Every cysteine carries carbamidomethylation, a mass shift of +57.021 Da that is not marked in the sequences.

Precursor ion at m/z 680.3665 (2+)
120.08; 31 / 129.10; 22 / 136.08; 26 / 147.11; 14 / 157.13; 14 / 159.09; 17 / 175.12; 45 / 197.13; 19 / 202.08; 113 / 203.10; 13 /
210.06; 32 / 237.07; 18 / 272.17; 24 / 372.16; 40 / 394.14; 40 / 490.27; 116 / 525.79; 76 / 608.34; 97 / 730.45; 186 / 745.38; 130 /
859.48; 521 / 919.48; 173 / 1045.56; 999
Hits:
1. SNIWETELIVR (confident)
Elemental formula: C61H98N16O19
Intensity explained: 68%
Backbone bonds with an ion: 5 of 10
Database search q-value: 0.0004
Protein match: Mur ligase central domain-containing protein (CHLRE_12g519900v5, A0A2K3D404)
Taxon: Chlamydomonas reinhardtii
Stretches of unproven order: S1-N2, T6-V10
What each peak is: 159.09 Imm-W; 175.12 y1; 202.08 b2; 730.45 y6; 859.48 y7; 1045.56 y8

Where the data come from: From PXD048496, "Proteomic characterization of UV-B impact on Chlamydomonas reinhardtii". The sample is from Chlamydomonas reinhardtii. The sample: material: cells, membrane-enriched pellet; treatment: UV-B; time: 16 h; medium: High Salt Medium. Enzymatic digestion was performed using trypsin. Mass spectrometer: Q Exactive HF.